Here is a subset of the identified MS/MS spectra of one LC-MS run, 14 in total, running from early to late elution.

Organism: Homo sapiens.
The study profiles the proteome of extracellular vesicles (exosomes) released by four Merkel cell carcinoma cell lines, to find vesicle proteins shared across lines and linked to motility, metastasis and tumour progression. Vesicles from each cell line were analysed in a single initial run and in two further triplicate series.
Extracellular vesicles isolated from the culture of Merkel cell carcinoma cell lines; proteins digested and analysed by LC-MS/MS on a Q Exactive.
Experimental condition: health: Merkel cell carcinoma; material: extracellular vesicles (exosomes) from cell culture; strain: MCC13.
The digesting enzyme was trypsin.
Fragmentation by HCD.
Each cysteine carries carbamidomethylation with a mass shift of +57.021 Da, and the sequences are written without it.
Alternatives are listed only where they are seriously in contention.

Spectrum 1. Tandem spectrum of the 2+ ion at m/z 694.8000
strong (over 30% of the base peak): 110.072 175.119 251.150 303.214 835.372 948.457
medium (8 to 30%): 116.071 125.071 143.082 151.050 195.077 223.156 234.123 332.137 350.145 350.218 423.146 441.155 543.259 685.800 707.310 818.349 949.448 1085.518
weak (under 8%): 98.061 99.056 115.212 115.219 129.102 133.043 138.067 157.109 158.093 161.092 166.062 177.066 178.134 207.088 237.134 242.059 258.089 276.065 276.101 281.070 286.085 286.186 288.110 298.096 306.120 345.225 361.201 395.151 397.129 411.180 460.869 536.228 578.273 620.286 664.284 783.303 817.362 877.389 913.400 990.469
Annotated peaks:
* 175.119 = y1
* 303.214 = y2
* 578.273 = y4
* 707.310 = y5
* 835.372 = y6
* 948.457 = y7
* 1085.518 = y8
* 543.259 = y8 2+
* 441.155 = b3
* 157.109 = y1-H2O
* 158.093 = y1-NH3
* 286.186 = y2-NH3
* 817.362 = y6-H2O
* 818.349 = y6-NH3
* 286.085 = b2-H2O
* 423.146 = b3-H2O
* 536.228 = b4-H2O
* 664.284 = b5-H2O
* 116.071 = a1
* 276.101 = a2
* 685.800 = precursor-H2O 2+
* 223.156 = HI-CO internal
* 251.150 = HI internal
* 276.065 = CD internal
* 298.096 = CH internal
* 411.180 = CHI internal
* 110.072 = imm. H
* 133.043 = imm. C(cam)
Likeliest peptide: [Acetyl]-TCHIQECDKR, 90%
Modifications: acetylation on the N-terminus
Bonds covered: 7 of 9
Observed mass: 1387.585 Da

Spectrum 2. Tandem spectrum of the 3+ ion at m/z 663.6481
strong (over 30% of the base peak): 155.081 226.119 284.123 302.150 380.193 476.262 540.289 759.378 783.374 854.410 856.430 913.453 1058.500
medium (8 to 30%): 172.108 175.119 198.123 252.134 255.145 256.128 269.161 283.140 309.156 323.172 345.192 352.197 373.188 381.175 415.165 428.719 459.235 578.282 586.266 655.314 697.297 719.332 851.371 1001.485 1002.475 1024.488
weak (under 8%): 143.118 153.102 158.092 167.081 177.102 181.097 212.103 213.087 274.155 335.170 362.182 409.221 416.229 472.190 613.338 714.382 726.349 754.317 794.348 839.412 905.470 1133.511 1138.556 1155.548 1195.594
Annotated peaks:
* 175.119 = y1
* 476.262 = y4
* 759.378 = y7
* 856.430 = y8
* 428.719 = y8 2+
* 913.453 = y9
* 1138.556 = y11
* 1195.594 = y12
* 155.081 = b2
* 252.134 = b3
* 309.156 = b4
* 380.193 = b5
* 794.348 = b9
* 851.371 = b10
* 1133.511 = b13
* 158.092 = y1-NH3
* 839.412 = y8-NH3
* 1024.488 = y10-NH3
* 719.332 = y14-H2O 2+
* 362.182 = b5-H2O
* 459.235 = b6-H2O
* 352.197 = a5
* 198.123 = PQ-CO internal
* 226.119 = PQ internal
* 283.140 = GPQ internal
* 284.123 = PGE internal
* 302.150 = PGF internal
* 323.172 = PPGA internal
* 381.175 = PPGE internal
* 415.165 = PGEM internal
Likeliest peptide: GPPGAPGEMGPQGPPGEPGFR, 99%
Modifications: none
Bonds covered: 11 of 20
Observed mass: 1987.922 Da
Looks chimeric with: GIPGFAGADGGPGPR (2+, m/z 663.33): y6 540.289, y7 655.314, y8 726.349, y9 783.374, y10 854.410, y11 1001.485, y12 1058.500, y13 1155.548

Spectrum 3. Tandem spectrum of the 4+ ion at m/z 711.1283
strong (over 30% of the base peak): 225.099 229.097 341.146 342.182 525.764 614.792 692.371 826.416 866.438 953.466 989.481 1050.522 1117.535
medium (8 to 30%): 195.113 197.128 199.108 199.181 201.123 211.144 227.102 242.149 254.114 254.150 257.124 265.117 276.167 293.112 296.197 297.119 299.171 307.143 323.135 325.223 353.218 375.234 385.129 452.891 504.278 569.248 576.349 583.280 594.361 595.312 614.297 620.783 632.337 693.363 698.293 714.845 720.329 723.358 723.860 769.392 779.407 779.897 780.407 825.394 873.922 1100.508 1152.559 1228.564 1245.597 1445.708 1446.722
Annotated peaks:
* 276.167 = y2
* 375.234 = y3
* 504.278 = y4
* 632.337 = y5
* 769.392 = y6
* 826.416 = y7
* 989.481 = y8
* 1117.535 = y9
* 1245.597 = y10
* 1445.708 = y12
* 723.358 = y12 2+
* 779.897 = y13 2+
* 594.361 = b6
* 1100.508 = y9-NH3
* 1228.564 = y10-NH3
* 614.297 = y10-H2O 2+
* 614.792 = y10-NH3 2+
* 714.845 = y12-NH3 2+
* 195.113 = b2-H2O
* 576.349 = b6-H2O
* 254.150 = PGV internal
* 299.171 = GQL internal
* 353.218 = PGVV internal
* 723.860 = y12 2+ isotope
* 1446.722 = y12 isotope
Likeliest peptide: [Acetyl]-GLKPGVVYEGQLISIQQYGHQEVTR, 98%
Modifications: acetylation on the N-terminus
Bonds covered: 12 of 24
Observed mass: 2840.484 Da

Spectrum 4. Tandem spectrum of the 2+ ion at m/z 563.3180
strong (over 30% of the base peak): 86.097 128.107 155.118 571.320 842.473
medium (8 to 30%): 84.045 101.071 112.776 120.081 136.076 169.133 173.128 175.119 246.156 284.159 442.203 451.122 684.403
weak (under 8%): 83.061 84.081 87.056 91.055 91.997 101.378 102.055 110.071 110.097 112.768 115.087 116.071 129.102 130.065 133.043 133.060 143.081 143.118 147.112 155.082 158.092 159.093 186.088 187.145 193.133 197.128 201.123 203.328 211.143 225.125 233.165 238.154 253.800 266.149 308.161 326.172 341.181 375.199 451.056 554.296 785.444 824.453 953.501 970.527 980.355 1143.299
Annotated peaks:
* 175.119 = y1
* 246.156 = y2
* 375.199 = y3
* 571.320 = y5
* 684.403 = y6
* 785.444 = y7
* 842.473 = y8
* 970.527 = y9
* 284.159 = b2
* 341.181 = b3
* 158.092 = y1-NH3
* 554.296 = y5-NH3
* 953.501 = y9-NH3
* 266.149 = b2-H2O
* 128.107 = a1
* 169.133 = PV-CO internal
* 186.088 = QG internal
* 197.128 = PV internal
* 211.143 = LP internal
* 308.161 = PVE-H2O internal
* 326.172 = PVE internal
* 84.045 = imm. E-H2O
* 86.097 = imm. L/I
* 101.071 = imm. Q
* 102.055 = imm. E
Likeliest peptide: [Acetyl]-LQGTLPVEAR, 99%
Modifications: acetylation on the N-terminus
Bonds covered: 8 of 9
Observed mass: 1124.621 Da

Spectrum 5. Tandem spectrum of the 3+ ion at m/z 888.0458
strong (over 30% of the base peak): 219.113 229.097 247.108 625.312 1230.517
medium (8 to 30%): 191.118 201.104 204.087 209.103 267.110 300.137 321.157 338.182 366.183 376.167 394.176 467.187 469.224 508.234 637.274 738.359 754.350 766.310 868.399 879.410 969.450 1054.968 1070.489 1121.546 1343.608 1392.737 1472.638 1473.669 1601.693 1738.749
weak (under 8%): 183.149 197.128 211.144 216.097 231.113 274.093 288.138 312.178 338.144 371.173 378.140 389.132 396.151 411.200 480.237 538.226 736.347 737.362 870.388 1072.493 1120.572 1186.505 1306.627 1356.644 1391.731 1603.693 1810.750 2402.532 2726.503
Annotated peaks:
* 338.182 = y2
* 469.224 = y3
* 625.312 = y5
* 754.350 = y6
* 868.399 = y7
* 969.450 = y8
* 1070.489 = y9
* 1230.517 = y10
* 1343.608 = y11
* 1472.638 = y12
* 1601.693 = y13
* 1738.749 = y14
* 1054.968 = y18 2+
* 247.108 = b2
* 394.176 = b3
* 321.157 = y2-NH3
* 736.347 = y6-H2O
* 229.097 = b2-H2O
* 376.167 = b3-H2O
* 219.113 = a2
* 366.183 = a3
* 209.103 = AH internal
* 216.097 = TN internal
* 267.110 = HE internal
* 288.138 = GVM internal
* 300.137 = PMA internal
* 338.144 = AHE internal
* 371.173 = PMAA internal
* 378.140 = HEE-H2O internal
* 389.132 = CPM internal
* 396.151 = HEE internal
* 467.187 = AHEE internal
* 508.234 = PMAAH internal
* 637.274 = PMAAHE internal
Likeliest peptide: [Acetyl]-FGFCPMAAHEEICTTNEGVMYR, 99%
Modifications: acetylation on the N-terminus
Bonds covered: 15 of 21
Observed mass: 2661.116 Da

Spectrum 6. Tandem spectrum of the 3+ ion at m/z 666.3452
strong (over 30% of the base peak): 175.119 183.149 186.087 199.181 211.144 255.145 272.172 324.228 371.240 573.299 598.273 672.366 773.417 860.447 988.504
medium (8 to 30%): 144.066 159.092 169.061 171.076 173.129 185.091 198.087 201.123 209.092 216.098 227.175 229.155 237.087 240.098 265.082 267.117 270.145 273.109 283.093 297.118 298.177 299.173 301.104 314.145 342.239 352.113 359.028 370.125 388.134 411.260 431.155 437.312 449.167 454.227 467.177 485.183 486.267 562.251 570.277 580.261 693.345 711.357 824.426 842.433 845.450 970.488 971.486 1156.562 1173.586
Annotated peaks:
* 175.119 = y1
* 272.172 = y2
* 371.240 = y3
* 486.267 = y4
* 573.299 = y5
* 672.366 = y6
* 773.417 = y7
* 860.447 = y8
* 988.504 = y9
* 1173.586 = y11
* 301.104 = b2
* 388.134 = b3
* 485.183 = b4
* 598.273 = b5
* 711.357 = b6
* 255.145 = y2-NH3
* 842.433 = y8-H2O
* 970.488 = y9-H2O
* 971.486 = y9-NH3
* 1156.562 = y11-NH3
* 283.093 = b2-H2O
* 370.125 = b3-H2O
* 467.177 = b4-H2O
* 580.261 = b5-H2O
* 693.345 = b6-H2O
* 144.066 = a1
* 273.109 = a2
* 570.277 = a5
* 173.129 = TV-CO internal
* 183.149 = PL-CO internal
* 185.091 = SP internal
* 186.087 = GQ internal
* 198.087 = QS-H2O internal
* 199.181 = LL-CO internal
* 201.123 = TV internal
* 211.144 = PL internal
* 216.098 = QS internal
* 227.175 = LL internal
* 298.177 = SPL internal
* 299.173 = IGQ internal
* 314.145 = GQQ internal
* 324.228 = PLL internal
* 411.260 = SPLL internal
* 437.312 = PLLI internal
Likeliest peptide: [Acetyl]-EESPLLIGQQSTVSDVPR, 99%
Modifications: acetylation on the N-terminus
Bonds covered: 15 of 17
Observed mass: 1996.014 Da

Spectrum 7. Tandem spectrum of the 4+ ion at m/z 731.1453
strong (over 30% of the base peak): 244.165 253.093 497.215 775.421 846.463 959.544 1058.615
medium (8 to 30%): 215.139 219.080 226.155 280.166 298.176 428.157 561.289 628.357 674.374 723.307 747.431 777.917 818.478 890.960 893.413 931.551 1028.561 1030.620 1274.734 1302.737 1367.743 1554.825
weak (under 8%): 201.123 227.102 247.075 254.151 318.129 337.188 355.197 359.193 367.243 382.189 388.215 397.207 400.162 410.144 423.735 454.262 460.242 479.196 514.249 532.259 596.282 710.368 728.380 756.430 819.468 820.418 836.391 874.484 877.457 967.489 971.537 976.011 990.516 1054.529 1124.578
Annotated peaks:
* 244.165 = y2
* 359.193 = y3
* 460.242 = y4
* 561.289 = y5
* 674.374 = y6
* 874.484 = y8
* 971.537 = y9
* 1028.561 = y10
* 1367.743 = y13
* 367.243 = b3
* 628.357 = b5
* 775.421 = b6
* 388.215 = b6 2+
* 846.463 = b7
* 423.735 = b7 2+
* 959.544 = b8
* 1058.615 = b9
* 1302.737 = b11
* 1554.825 = b13
* 777.917 = b13 2+
* 890.960 = b15 2+
* 976.011 = b17 2+
* 226.155 = y2-H2O
* 967.489 = b17-NH3 2+
* 747.431 = a6
* 931.551 = a8
* 1030.620 = a9
* 1274.734 = a11
* 201.123 = VT internal
* 215.139 = TI internal
* 227.102 = PE internal
* 253.093 = HD internal
* 254.151 = GPV internal
* 280.166 = PVT-H2O internal
* 298.176 = PVT internal
* 318.129 = TTD internal
* 355.197 = GPVT internal
* 382.189 = PFH internal
* 397.207 = PEIG internal
* 400.162 = FHD internal
* 497.215 = PFHD internal
* 723.307 = PFHDPE internal
Likeliest peptide: RPLFNFALVPFHDPEIGPVTITTDPK, 99%
Modifications: none
Bonds covered: 17 of 25
Observed mass: 2920.552 Da

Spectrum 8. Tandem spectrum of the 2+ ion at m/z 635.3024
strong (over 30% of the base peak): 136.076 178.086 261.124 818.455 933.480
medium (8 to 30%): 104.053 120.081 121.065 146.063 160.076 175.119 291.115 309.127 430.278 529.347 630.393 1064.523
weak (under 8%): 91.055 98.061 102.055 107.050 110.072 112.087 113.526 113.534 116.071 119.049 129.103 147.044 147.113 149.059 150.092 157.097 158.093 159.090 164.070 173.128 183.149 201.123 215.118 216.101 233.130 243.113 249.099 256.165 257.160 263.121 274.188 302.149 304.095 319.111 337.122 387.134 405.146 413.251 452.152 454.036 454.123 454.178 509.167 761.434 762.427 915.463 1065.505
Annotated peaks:
* 175.119 = y1
* 274.188 = y2
* 430.278 = y4
* 529.347 = y5
* 630.393 = y6
* 761.434 = y7
* 818.455 = y8
* 933.480 = y9
* 1064.523 = y10
* 337.122 = b2
* 452.152 = b3
* 509.167 = b4
* 158.093 = y1-NH3
* 257.160 = y2-NH3
* 413.251 = y4-NH3
* 319.111 = b2-H2O
* 178.086 = a1
* 309.127 = a2
* 129.103 = VG-CO internal
* 157.097 = VG internal
* 173.128 = TV-CO internal
* 201.123 = TV internal
* 256.165 = VGV internal
* 304.095 = MDG internal
* 405.146 = DGMT internal
* 104.053 = imm. M
* 112.087 = imm. R-NH3
* 136.076 = imm. Y
Likeliest peptide: [Acetyl]-YMDGMTVGVVR, 99%
Modifications: acetylation on the N-terminus
Bonds covered: 9 of 10
Observed mass: 1268.590 Da

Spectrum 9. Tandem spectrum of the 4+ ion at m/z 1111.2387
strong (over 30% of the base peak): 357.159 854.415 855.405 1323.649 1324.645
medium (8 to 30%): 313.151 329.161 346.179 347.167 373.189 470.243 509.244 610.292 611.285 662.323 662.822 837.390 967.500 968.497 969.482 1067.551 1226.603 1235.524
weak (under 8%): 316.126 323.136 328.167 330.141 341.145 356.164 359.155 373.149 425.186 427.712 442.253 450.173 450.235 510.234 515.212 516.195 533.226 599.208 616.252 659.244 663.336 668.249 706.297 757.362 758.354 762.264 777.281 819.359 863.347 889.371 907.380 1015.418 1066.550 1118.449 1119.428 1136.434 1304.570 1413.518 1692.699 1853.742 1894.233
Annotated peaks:
* 346.179 = y3
* 509.244 = y4
* 610.292 = y5
* 757.362 = y6
* 854.415 = y7
* 427.712 = y7 2+
* 967.500 = y8
* 1066.550 = y9
* 1226.603 = y10
* 1323.649 = y11
* 662.323 = y11 2+
* 373.189 = b3
* 533.226 = b4
* 907.380 = b7
* 1136.434 = b10
* 1235.524 = b11
* 329.161 = y3-NH3
* 837.390 = y7-NH3
* 356.164 = b3-NH3
* 515.212 = b4-H2O
* 516.195 = b4-NH3
* 616.252 = b5-H2O
* 777.281 = b6-NH3
* 889.371 = b7-H2O
* 1118.449 = b10-H2O
* 1119.428 = b10-NH3
* 316.126 = NSN internal
* 341.145 = QET-H2O internal
* 357.159 = PCV internal
* 359.155 = QET internal
* 470.243 = PCVL internal
* 662.822 = y11 2+ isotope
* 1324.645 = y11 isotope
Likeliest peptide: QMLCTCLGN[Deamidated]GVSCQETAVTQTYGGNSNGEPCVLPFTYNGR, 90%
Modifications: deamidation on N9
Bonds covered: 14 of 39
Observed mass: 4440.926 Da

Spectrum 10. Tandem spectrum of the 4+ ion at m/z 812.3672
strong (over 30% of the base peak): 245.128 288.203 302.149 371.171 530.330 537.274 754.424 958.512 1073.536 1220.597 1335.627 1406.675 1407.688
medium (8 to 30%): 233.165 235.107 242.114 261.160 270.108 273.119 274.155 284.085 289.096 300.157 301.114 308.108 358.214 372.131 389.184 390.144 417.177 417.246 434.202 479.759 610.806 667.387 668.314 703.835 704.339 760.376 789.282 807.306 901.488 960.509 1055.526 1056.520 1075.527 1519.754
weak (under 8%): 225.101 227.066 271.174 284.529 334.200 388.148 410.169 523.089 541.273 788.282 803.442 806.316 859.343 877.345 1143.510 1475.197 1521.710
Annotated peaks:
* 288.203 = y2
* 417.246 = y3
* 530.330 = y4
* 667.387 = y5
* 334.200 = y5 2+
* 754.424 = y6
* 901.488 = y7
* 958.512 = y8
* 479.759 = y8 2+
* 1073.536 = y9
* 537.274 = y9 2+
* 1220.597 = y10
* 610.806 = y10 2+
* 1335.627 = y11
* 668.314 = y11 2+
* 1406.675 = y12
* 703.835 = y12 2+
* 1519.754 = y13
* 760.376 = y13 2+
* 271.174 = y2-NH3
* 1055.526 = y9-H2O
* 1056.520 = y9-NH3
* 270.108 = b3-H2O
* 417.177 = b4-H2O
* 806.316 = b7-H2O
* 807.306 = b7-NH3
* 877.345 = b8-H2O
* 233.165 = FL-CO internal
* 235.107 = FS internal
* 242.114 = SGP internal
* 245.128 = PF internal
* 261.160 = FL internal
* 273.119 = SGQ internal
* 289.096 = CQ internal
* 300.157 = LAD internal
* 301.114 = GQD internal
* 302.149 = GPF internal
* 308.108 = FC internal
* 358.214 = PFL internal
* 372.131 = CQT-H2O internal
* 388.148 = SGQD internal
* 389.184 = SGPF internal
* 390.144 = CQT internal
* 1407.688 = y12 isotope
Likeliest peptide: EGTFCQTASGQDGSGPFLADFN[Deamidated]GFSHLELR, 90%
Modifications: deamidation on N22
Bonds covered: 12 of 29
Observed mass: 3245.440 Da

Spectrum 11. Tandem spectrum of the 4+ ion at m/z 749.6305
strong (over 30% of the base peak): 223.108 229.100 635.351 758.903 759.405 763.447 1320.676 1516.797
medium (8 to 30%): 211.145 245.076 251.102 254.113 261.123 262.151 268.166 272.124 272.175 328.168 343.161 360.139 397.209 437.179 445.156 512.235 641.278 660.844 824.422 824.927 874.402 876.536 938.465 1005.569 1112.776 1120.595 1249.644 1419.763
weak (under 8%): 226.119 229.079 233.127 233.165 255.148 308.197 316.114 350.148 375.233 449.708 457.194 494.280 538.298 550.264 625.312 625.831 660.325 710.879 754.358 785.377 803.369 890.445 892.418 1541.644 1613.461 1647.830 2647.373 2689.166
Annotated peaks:
* 262.151 = y2
* 375.233 = y3
* 538.298 = y4
* 635.351 = y5
* 763.447 = y6
* 876.536 = y7
* 1005.569 = y8
* 1120.595 = y9
* 1249.644 = y10
* 1320.676 = y11
* 660.844 = y11 2+
* 1419.763 = y12
* 1516.797 = y13
* 758.903 = y13 2+
* 1647.830 = y14
* 824.422 = y14 2+
* 938.465 = y16 2+
* 251.102 = b2
* 437.179 = b3
* 550.264 = b4
* 494.280 = y8-H2O 2+
* 892.418 = b8-H2O
* 223.108 = a2
* 211.145 = PL internal
* 229.100 = PM internal
* 233.127 = PY-CO internal
* 245.076 = ED internal
* 261.123 = PY internal
* 268.166 = PVA internal
* 308.197 = PLP internal
* 316.114 = AED internal
* 328.168 = MPV internal
* 350.148 = YW internal
* 360.139 = PMM internal
* 397.209 = PVAE internal
* 445.156 = AEDE internal
* 457.194 = PMMP internal
* 512.235 = PVAED internal
* 641.278 = PVAEDE internal
* 759.405 = y13 2+ isotope
* 824.927 = y14 2+ isotope
Likeliest peptide: SYWLSTTAPLPMMPVAEDEIKPYISR, 99%
Modifications: none
Bonds covered: 17 of 25
Observed mass: 2994.493 Da

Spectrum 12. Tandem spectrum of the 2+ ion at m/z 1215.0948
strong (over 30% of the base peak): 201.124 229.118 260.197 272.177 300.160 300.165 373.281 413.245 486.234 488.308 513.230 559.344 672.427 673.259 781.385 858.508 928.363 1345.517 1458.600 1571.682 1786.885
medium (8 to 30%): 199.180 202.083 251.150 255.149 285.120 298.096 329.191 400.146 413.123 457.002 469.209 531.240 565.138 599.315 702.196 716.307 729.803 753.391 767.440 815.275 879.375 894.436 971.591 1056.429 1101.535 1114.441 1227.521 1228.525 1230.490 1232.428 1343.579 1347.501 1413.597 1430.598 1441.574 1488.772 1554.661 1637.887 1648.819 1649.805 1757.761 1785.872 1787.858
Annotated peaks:
* 260.197 = y2
* 373.281 = y3
* 488.308 = y4
* 559.344 = y5
* 672.427 = y6
* 858.508 = y7
* 971.591 = y8
* 1488.772 = y12
* 1648.819 = y13
* 1785.872 = y14
* 229.118 = b2
* 531.240 = b5
* 781.385 = b7
* 1345.517 = b11
* 673.259 = b11 2+
* 1458.600 = b12
* 729.803 = b12 2+
* 1571.682 = b13
* 1757.761 = b14
* 513.230 = b5-H2O
* 1441.574 = b12-NH3
* 1554.661 = b13-NH3
* 201.124 = a2
* 753.391 = a7
* 1430.598 = a12
* 202.083 = SN internal
* 251.150 = LH internal
* 298.096 = HC internal
* 413.123 = HCD internal
* 486.234 = WLAD internal
* 565.138 = CDCE internal
* 1786.885 = y14 isotope
Likeliest peptide: LDSNTLHCDCEILWLADLLK, 99%
Modifications: only the fixed ones
Bonds covered: 13 of 19
Observed mass: 2428.175 Da

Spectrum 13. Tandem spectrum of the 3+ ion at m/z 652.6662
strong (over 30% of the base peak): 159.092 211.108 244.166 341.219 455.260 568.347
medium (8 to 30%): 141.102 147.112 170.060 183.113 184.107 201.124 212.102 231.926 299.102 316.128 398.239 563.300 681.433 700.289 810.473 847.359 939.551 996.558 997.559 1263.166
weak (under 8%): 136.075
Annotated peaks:
* 147.112 = y1
* 244.166 = y2
* 341.219 = y3
* 398.239 = y4
* 455.260 = y5
* 568.347 = y6
* 681.433 = y7
* 810.473 = y8
* 996.558 = y9
* 700.289 = b6
* 847.359 = b7
* 211.108 = b2-H2O
* 201.124 = a2
* 212.102 = GGP internal
* 316.128 = WE internal
* 159.092 = imm. W
* 997.559 = y9 isotope
Likeliest peptide: [Acetyl]-VSNDNQFLWELIGGPPK, 99%
Modifications: acetylation on the N-terminus
Bonds covered: 11 of 16
Observed mass: 1954.977 Da

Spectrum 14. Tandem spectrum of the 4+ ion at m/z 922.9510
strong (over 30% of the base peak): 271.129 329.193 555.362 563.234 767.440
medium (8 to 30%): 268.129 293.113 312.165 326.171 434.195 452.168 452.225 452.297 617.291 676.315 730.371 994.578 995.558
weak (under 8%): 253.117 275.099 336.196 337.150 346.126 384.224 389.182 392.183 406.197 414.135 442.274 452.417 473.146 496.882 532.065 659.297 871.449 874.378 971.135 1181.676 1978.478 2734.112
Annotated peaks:
* 329.193 = y3
* 442.274 = y4
* 555.362 = y5
* 767.440 = y7
* 384.224 = y7 2+
* 271.129 = b2
* 434.195 = b3
* 563.234 = b4
* 676.315 = b5
* 312.165 = y3-NH3
* 253.117 = b2-H2O
* 874.378 = b7-H2O
* 406.197 = a3
* 293.113 = EY internal
* 326.171 = DLP internal
* 346.126 = SEE internal
* 389.182 = PQY internal
* 392.183 = YLD internal
* 617.291 = PQYLD internal
Likeliest peptide: [Acetyl]-VEYELSEEGDEPQYLDLPSTATSVNIPDLLPGR, 90%
Modifications: acetylation on the N-terminus
Bonds covered: 8 of 32
Observed mass: 3687.775 Da